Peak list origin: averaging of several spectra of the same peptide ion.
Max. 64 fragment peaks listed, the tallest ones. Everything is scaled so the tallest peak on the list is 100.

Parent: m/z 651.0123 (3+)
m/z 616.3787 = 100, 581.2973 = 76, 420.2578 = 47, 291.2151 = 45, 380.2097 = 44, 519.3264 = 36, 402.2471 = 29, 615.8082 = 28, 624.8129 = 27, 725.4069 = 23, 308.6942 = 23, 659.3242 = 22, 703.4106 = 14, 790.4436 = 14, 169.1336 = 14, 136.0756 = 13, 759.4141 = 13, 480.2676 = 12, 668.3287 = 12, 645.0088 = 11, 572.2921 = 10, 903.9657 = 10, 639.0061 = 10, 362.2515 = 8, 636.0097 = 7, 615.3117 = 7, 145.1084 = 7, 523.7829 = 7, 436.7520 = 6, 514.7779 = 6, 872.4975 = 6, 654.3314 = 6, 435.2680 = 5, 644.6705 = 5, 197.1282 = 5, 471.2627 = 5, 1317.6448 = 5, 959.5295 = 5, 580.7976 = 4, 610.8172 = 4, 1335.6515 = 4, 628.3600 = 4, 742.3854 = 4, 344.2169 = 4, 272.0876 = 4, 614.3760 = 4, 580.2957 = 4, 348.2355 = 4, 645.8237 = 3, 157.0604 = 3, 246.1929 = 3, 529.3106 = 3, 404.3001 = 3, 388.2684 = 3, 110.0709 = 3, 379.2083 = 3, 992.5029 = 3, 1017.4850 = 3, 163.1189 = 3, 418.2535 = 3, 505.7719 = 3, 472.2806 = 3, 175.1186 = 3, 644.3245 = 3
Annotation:
291.2151,y1
420.2578,y2
519.3264,y3
616.3787,y4
308.6942,y4^2
703.4106,y5
790.4436,y6
992.5029,y8
654.3314,y11^2
759.4141,b5
380.2097,b5^2
872.4975,b6
436.7520,b6^2
959.5295,b7
480.2676,b7^2
523.7829,b8^2
581.2973,b9^2
624.8129,b10^2
1335.6515,b11
668.3287,b11^2
402.2471,y2-H2O
742.3854,b5-NH3
471.2627,b7-H2O^2
514.7779,b8-H2O^2
572.2921,b9-H2O^2
615.8082,b10-H2O^2
1317.6448,b11-H2O
659.3242,b11-H2O^2
645.0088,prec-H2O^3
169.1336,internal PV-CO
197.1282,internal PV
145.1084,intact tag
Putative IDs:
- (itraq4)-TIREDISSDSSPVEK(itraq4), confident
Intensity explained: 80%
Cleavages seen: 11 of 14
Order not fixed by the main ion series: T1-E4

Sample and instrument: Taxonomy: Plasmodium falciparum. Frag. method: HCD.